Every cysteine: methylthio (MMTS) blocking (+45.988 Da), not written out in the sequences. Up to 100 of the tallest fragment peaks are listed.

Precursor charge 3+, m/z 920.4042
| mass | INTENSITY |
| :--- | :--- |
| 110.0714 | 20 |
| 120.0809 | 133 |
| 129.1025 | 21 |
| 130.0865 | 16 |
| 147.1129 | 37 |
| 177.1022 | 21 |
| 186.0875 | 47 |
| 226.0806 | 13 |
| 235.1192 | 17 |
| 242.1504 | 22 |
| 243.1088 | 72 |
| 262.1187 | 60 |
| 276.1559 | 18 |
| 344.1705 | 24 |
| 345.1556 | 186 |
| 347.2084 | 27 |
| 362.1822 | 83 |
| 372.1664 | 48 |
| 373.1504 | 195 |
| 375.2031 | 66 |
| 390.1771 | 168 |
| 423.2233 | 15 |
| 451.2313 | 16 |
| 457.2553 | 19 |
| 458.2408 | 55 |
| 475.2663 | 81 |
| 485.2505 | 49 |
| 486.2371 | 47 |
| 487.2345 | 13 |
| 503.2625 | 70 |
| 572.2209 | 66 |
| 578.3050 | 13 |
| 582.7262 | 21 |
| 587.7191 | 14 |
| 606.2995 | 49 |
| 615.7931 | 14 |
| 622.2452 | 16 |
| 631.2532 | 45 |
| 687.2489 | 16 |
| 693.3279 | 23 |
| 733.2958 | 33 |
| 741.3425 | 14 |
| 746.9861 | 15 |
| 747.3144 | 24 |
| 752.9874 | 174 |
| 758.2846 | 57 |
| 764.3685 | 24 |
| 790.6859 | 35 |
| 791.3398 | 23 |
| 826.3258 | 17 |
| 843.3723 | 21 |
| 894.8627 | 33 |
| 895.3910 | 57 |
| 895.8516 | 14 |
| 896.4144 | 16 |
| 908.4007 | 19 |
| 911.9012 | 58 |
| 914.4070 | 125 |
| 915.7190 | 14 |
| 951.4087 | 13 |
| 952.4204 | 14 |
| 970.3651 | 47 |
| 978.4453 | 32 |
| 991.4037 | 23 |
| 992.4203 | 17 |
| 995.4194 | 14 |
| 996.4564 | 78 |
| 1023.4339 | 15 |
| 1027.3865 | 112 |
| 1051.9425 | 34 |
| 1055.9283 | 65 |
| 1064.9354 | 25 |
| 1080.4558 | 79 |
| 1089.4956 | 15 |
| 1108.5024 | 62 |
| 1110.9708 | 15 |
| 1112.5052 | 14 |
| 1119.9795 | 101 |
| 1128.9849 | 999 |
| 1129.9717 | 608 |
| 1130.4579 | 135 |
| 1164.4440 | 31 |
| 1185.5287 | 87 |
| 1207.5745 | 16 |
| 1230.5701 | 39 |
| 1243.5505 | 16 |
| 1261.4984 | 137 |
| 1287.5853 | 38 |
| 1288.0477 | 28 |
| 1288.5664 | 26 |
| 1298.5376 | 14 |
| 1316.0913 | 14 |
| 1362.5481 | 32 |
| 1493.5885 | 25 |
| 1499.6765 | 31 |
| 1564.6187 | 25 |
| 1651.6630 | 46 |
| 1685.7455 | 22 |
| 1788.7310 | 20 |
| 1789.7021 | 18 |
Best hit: QGGFLPGGGSLHSAMTPHGPDADCFEK
Reliability: 0.99
Alternative assignments: none found
Modified residues: only the fixed ones
Molecular formula: C118H175N33O38S3
Calculated monoisotopic mass: 2758.1938 Da
Precursor mass error: -1.1 ppm
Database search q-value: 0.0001
Observed mass: 2758.191 Da
Order not shown by the fragments: G9-S10, P20-D21
Peak labels:
imm(H) 110.0714
imm(F) 120.0809
y1-H2O 129.1025
y1-NH3 130.0865
y1 147.1129
b2 186.0875
b3-NH3 226.0806
PH internal 235.1192
b3 243.1088
GGF internal 262.1187
y2 276.1559
a4 362.1822
b4-H2O 372.1664
b4-NH3 373.1504
GGFL internal 375.2031
b4 390.1771
y3 423.2233
a5 475.2663
b5-H2O 485.2505
b5-NH3 486.2371
b5 503.2625
y4 572.2209
y10 2+ 582.7262
y11-H2O 2+ 622.2452
y11 2+ 631.2532
y5 687.2489
b16-NH3 2+ 741.3425
y6 758.2846
y15 2+ 826.3258
y16 2+ 894.8627
p-H2O 3+ 914.4070
y17 2+ 951.4087
y8 970.3651
y19 2+ 1023.4339
y9 1027.3865
y20 2+ 1051.9425
y21 2+ 1080.4558
y22-H2O 2+ 1119.9795
y22 2+ 1128.9849
y10 1164.4440
y23 2+ 1185.5287
y11 1261.4984
b26-NH3 2+ 1298.5376
y26 2+ 1316.0913
y12 1362.5481
y13 1493.5885
y14 1564.6187
y15 1651.6630
y16 1788.7310

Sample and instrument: Sample source (organism): Rattus norvegicus. Sample details: strain: BXH6 recombinant inbred; material: liver; genotype: Tuft1 nonsense mutant. Proteins were subjected to digestion with trypsin. Tandem mass spectra were obtained on Orbitrap Exploris 480 by means of HCD fragmentation.